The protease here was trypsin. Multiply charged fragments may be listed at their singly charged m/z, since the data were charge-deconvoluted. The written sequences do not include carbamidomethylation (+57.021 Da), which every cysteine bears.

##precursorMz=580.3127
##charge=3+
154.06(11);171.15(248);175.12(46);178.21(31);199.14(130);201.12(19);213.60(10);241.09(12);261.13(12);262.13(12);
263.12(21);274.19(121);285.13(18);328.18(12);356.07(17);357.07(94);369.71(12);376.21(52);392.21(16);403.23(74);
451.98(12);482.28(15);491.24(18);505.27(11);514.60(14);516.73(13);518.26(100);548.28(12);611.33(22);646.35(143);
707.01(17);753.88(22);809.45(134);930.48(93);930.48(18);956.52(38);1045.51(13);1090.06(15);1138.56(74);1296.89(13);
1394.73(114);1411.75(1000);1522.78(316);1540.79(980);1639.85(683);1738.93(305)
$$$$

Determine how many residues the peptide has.
Residues: 14.

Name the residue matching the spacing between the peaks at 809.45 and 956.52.
gap=147.07; residue=phenylalanine (F); residue mass=147.07

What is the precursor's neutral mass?
Mass (neutral) 1737.916 Da, computed as (m/z − 1.00728) × 3.

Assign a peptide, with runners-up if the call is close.
VVEPLRDFHKDEVR, almost certain, 99%

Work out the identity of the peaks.
y_1: 175.12
y_2: 274.19
y_3: 403.23
y_4: 518.26
y_5: 646.35
y_6^2: 392.21
y_7: 930.48
y_8: 1045.51
y_11: 1411.75
y_12: 1540.79
y_13: 1639.85
b_2: 199.14
b_3: 328.18
b_7: 809.45
b_8: 956.52
y_11-NH3: 1394.73
y_12-H2O: 1522.78
a_2: 171.15
precursor: 1738.93
internal FH: 285.13
internal PLRD: 482.28